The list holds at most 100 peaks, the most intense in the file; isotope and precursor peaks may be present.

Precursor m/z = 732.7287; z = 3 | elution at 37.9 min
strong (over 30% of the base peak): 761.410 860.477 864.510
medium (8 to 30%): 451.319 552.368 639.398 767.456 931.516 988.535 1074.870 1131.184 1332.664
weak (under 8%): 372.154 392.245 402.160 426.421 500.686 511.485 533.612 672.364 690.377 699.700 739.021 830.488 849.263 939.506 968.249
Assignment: (+304.21)-SNPSAVAGNETPGASTK(+304.21)
Est. probability: 99%
Competing matches: none
Mods: a TMTpro tag on the N-terminus and a TMTpro tag on K17
Molecular formula: C80[13C]14H156N22[15N]4O33
Calculated mass: 2195.1679 Da
Backbone bonds with an ion: 11 of 16
Protein: Tight junction protein 2 (TJP2, Q9UDY2)
Organism: Homo sapiens
Observed mass: 2195.164 Da
Order not shown by the fragments: N2-S4, N9-T11, G13-A14
Peak assignments:
- b1+, 392.245
- int GNET, 402.160
- y1+, 451.319
- y2+, 552.368
- y3+, 639.398
- b4-H2O+, 672.364
- b4+, 690.377
- b5+, 761.410
- y5+, 767.456
- b6+, 860.477
- y6+, 864.510
- b7+, 931.516
- b8+, 988.535
- b11+, 1332.664

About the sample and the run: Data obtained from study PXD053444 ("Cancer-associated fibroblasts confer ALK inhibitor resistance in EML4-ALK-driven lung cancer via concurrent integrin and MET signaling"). The sample derives from Homo sapiens. Recorded for this sample: run type: fraction series; extract: whole proteome (no phospho-enrichment); tmt channels: vehicle (DMSO) or ALK inhibitor (AL1), monoculture or coculture with fibroblasts, 4 replicates each; fraction: 11. Digestion protease: trypsin. The mass spectrometer used for acquisition was Q Exactive.